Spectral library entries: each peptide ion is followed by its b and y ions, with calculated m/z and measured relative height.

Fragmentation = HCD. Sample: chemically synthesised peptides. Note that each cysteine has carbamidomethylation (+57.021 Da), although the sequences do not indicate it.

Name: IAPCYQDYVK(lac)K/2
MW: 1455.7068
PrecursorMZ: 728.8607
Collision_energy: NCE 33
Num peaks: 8
147.11 33 y1
185.13 20 b2
347.23 84 y2
446.30 20 y3
609.36 35 y4
724.39 32 y5
852.45 32 y6
1015.51 100 y7

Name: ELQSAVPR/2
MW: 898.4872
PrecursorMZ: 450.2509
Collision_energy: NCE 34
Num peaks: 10
175.12 31 y1
243.13 5 b2
272.17 64 y2
329.19 1 y6^2
371.19 2 b3
371.24 21 y3
442.28 33 y4
529.31 100 y5
657.37 53 y6
770.45 1 y7

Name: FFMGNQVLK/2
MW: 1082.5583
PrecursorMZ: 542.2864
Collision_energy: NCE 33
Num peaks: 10
147.11 11 y1
260.20 8 y2
295.14 26 b2
359.27 6 y3
487.32 2 y4
597.25 28 b5
601.37 5 y5
658.39 51 y6
789.43 100 y7
936.50 21 y8

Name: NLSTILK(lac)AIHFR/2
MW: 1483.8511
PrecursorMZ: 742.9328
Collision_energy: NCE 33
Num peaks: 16
175.12 45 y1
228.13 71 b2
315.17 36 b3
322.19 49 y2
416.21 4 b4
459.25 39 y3
478.79 5 y7^2
535.33 9 y8^2
572.33 23 y4
629.37 6 y10^2
643.37 44 y5
843.48 61 y6
956.57 100 y7
1069.65 42 y8
1170.70 54 y9
1257.73 88 y10

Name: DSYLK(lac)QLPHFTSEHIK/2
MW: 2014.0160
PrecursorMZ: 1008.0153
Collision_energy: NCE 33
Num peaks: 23
147.11 6 y1
203.07 2 b2
260.20 11 y2
366.13 43 b3
397.26 14 y3
479.21 23 b4
526.30 5 y4
613.33 7 y5
651.33 5 b10^2
679.33 19 b5
714.38 14 y6
768.91 4 y12^2
807.39 9 b6
861.45 19 y7
878.42 3 b14^2
920.47 8 b7
998.51 11 y8
1095.56 100 y9
1208.64 18 y10
1301.65 4 b10
1336.70 6 y11
1536.82 16 y12
1618.77 4 b13

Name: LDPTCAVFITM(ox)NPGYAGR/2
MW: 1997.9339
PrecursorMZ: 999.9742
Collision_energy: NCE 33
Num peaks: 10
175.12 100 y1
229.12 15 b2
232.14 24 y2
303.18 23 y3
620.32 80 y6
734.36 23 y7
881.39 13 y8
982.44 41 y9
1095.53 28 y10
1242.59 48 y11

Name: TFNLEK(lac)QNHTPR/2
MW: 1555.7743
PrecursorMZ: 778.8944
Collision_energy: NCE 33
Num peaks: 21
175.12 35 y1
249.12 62 b2
272.17 100 y2
363.17 68 b3
373.22 53 y3
476.25 15 b4
476.75 9 y7^2
510.28 29 y4
541.27 4 y8^2
597.81 10 y9^2
605.29 11 b5
624.32 36 y5
654.84 10 y10^2
752.38 50 y6
933.47 4 b7
952.50 51 y7
1047.51 5 b8
1081.54 55 y8
1194.62 17 y9
1285.62 3 b10
1308.67 18 y10

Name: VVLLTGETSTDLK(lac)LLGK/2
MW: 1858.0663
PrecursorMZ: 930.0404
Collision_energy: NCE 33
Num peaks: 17
147.11 16 y1
199.14 100 b2
204.13 24 y2
312.23 68 b3
317.22 19 y3
425.31 6 b4
430.30 22 y4
630.42 16 y5
743.50 14 y6
858.53 10 y7
959.58 14 y8
1046.61 22 y9
1147.66 19 y10
1276.70 10 y11
1333.72 37 y12
1434.77 34 y13
1547.85 14 y14

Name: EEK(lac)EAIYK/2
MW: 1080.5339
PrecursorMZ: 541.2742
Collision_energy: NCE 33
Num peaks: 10
147.11 76 y1
259.09 4 b2
310.18 100 y2
412.23 15 y6^2
423.26 24 y3
459.21 6 b3
494.30 41 y4
623.34 51 y5
823.46 32 y6
952.50 3 y7

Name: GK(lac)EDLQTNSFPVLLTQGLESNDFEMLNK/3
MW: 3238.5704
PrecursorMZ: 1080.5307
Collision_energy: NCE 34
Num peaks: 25
147.11 27 y1
258.14 85 b2
261.16 95 y2
374.24 62 y3
387.19 29 b3
502.21 29 b4
505.28 65 y4
615.30 37 b5
634.32 36 y5
645.30 9 b11^2
743.36 30 b6
781.39 38 y6
844.40 19 b7
896.42 22 y7
1010.46 40 y8
1045.48 13 b9
1097.49 80 y9
1192.55 36 b10
1226.54 77 y10
1339.62 28 y11
1388.67 13 b12
1396.64 100 y12
1501.75 15 b13
1524.70 17 y13
1625.75 20 y14

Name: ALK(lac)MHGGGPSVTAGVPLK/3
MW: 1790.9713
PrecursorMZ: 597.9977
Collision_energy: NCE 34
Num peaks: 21
147.11 26 y1
185.13 10 b2
260.20 11 y2
357.25 100 y3
385.24 11 b3
504.75 4 b10^2
513.34 26 y5
584.38 26 y6
638.85 6 y14^2
653.34 8 b5
685.42 45 y7
704.37 3 y15^2
767.39 4 b7
784.49 5 y8
804.43 7 y16^2
823.44 5 b17^2
824.41 25 b8
871.52 8 y9
1008.49 22 b10
1107.56 7 b11
1139.64 5 y13

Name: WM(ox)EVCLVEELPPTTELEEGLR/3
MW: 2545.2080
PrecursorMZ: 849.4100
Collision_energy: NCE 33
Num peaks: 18
175.12 14 y1
288.20 4 y2
334.12 2 b2
345.22 5 y3
463.16 6 b3
474.27 7 y4
562.23 7 b4
572.80 14 y10^2
603.31 7 y5
621.32 100 y11^2
716.39 7 y6
845.44 3 y7
946.48 9 y8
1047.53 11 y9
1144.58 42 y10
1241.64 97 y11
1483.76 2 y13
1612.81 2 y14

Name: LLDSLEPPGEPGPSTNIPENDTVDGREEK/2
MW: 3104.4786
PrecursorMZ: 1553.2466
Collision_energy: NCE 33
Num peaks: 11
227.18 6 b2
429.23 10 b4
618.32 47 y5
733.35 10 y6
933.46 23 y8
1027.98 21 y19^2
1048.49 10 y9
1051.53 9 b10
1218.07 100 y23^2
1388.63 45 y12
1501.71 9 y13